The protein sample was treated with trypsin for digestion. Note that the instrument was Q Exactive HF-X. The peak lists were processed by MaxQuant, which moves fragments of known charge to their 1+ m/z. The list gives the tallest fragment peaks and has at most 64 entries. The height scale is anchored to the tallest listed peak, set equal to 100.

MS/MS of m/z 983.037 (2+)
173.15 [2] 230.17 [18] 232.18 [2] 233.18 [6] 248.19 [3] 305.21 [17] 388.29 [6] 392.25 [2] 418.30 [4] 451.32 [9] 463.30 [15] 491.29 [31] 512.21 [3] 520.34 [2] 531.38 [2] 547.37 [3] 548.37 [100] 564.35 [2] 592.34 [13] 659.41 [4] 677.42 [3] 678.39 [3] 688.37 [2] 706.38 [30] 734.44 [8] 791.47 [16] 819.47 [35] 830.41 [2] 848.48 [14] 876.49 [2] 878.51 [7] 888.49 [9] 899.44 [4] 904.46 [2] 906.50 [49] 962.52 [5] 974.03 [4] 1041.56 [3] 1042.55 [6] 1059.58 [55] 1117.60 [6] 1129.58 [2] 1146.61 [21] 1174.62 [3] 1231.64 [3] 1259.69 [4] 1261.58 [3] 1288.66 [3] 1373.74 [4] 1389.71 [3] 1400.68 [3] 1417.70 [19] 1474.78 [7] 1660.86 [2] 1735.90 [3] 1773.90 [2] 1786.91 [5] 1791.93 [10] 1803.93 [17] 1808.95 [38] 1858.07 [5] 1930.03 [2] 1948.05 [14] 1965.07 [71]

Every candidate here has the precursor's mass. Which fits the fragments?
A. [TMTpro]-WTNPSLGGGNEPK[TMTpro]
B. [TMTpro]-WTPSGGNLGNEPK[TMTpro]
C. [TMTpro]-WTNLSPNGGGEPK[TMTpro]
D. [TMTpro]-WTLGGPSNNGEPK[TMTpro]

Answer C: [TMTpro]-WTNLSPNGGGEPK[TMTpro].

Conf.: 99%
Marked peaks: 548.37: y2, 1965.07: precursor, 1059.58: y8, 906.50: b5, 819.47: b4, 491.29: b1, 706.38: b3, 1146.61: y9, 1417.70: b11, 305.21: intact tag, 791.47: a4, 463.30: a1, 848.48: y6, 592.34: b2, 888.49: b5-H2O, 451.32: y1, 734.44: y4, 1474.78: y12, 878.51: a5, 1117.60: b7, 1042.55: y8-NH3, 962.52: y7, 1259.69: y10, 1373.74: y11, 659.41: y3-H2O, 974.03: precursor-H2O^2, 512.21: internal PNGGGE, 1288.66: b10, 1389.71: a11, 1400.68: b11-NH3, 677.42: y3, 1174.62: b8, 1231.64: b9, 1041.56: y8-H2O, 678.39: a3, 688.37: b3-H2O, 1129.58: y9-NH3, 564.35: a2